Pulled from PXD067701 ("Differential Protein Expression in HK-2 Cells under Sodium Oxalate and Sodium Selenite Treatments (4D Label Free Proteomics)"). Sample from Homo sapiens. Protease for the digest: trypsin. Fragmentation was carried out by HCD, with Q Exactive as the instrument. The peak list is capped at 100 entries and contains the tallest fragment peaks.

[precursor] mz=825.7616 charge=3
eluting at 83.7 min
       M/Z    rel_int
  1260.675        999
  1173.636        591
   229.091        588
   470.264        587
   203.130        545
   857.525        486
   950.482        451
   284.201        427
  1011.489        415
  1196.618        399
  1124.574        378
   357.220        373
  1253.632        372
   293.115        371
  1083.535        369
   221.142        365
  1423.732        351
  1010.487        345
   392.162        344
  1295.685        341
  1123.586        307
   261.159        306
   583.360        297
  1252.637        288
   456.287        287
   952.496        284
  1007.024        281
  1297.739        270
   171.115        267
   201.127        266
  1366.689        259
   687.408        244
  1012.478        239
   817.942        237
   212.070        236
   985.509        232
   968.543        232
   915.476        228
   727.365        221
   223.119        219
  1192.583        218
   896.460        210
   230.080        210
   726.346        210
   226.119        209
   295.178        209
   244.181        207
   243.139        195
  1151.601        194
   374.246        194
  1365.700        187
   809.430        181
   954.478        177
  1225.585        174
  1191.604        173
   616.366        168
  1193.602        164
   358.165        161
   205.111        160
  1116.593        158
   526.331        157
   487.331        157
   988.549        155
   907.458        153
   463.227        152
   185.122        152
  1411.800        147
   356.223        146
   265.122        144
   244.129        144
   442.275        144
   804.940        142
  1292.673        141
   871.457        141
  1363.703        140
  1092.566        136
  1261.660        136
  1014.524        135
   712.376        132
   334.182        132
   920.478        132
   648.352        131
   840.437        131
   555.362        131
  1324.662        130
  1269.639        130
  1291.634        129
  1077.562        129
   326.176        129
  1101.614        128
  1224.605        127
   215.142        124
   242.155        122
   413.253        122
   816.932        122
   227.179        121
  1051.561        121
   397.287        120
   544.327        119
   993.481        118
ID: GLYELSASNFELHVAQGDHFIK, 80%
What each peak is: [(171.115, "b(2)"), (334.182, "b(3)"), (463.227, "b(4)"), (544.327, "y(4)"), (871.457, "y(15)++"), (915.476, "y(8)"), (950.482, "y(17)++"), (1007.024, "y(18)++"), (1014.524, "y(9)"), (1151.601, "y(10)"), (1324.662, "b(12)")]